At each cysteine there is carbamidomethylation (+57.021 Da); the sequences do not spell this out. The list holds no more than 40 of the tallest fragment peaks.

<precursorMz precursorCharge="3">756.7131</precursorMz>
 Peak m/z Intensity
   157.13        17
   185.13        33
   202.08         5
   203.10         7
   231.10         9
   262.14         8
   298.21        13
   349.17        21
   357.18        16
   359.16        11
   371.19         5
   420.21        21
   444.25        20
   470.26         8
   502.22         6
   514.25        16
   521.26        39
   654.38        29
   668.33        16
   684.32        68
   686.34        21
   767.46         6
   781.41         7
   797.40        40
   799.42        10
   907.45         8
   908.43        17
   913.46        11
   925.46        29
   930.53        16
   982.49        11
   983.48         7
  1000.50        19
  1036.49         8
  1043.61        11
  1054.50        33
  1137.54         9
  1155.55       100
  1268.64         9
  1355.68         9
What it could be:
  IALADDSINSITEQLYTASDK, probability 99%
Share of listed intensity explained: 83%
From protein: Laminin subunit gamma-1 (LOC113499965, A0A7E5W6Z5)
Residues the ladder does not order: I1-A2, A4-S7, D20-K21
Assignments: a2 at 157.13; b2 at 185.13; internal NS at 202.08; internal TE-CO at 203.10; internal TE at 231.10; y2 at 262.14; b3 at 298.21; y3 at 349.17; internal TEQ at 359.16; internal EQL at 371.19; y4 at 420.21; y5 at 521.26; b7-H2O at 668.33; y6 at 684.32; b7 at 686.34; b8-H2O at 781.41; y7 at 797.40; b8 at 799.42; y8-H2O at 907.45; y8-NH3 at 908.43; b9 at 913.46; y8 at 925.46; b10-H2O at 982.49; b10-NH3 at 983.48; b10 at 1000.50; y9-H2O at 1036.49; y9 at 1054.50; y10-H2O at 1137.54; y10 at 1155.55; y11 at 1268.64; y12 at 1355.68

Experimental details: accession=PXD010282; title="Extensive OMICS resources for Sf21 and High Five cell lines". The study covers Spodoptera frugiperda and Trichoplusia ni. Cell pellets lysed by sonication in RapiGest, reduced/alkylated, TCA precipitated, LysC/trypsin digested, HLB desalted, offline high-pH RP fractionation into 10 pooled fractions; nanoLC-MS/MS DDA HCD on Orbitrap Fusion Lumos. Experimental condition: strain: High Five; material: cells; extract: tryptic peptides, high pH reversed-phase prefractionated; method: MaxQuant Andromeda peak list, HCD FTMS. Cleavage enzyme: trypsin. Where isotope peaks gave a fragment's charge, it was converted to its singly charged m/z.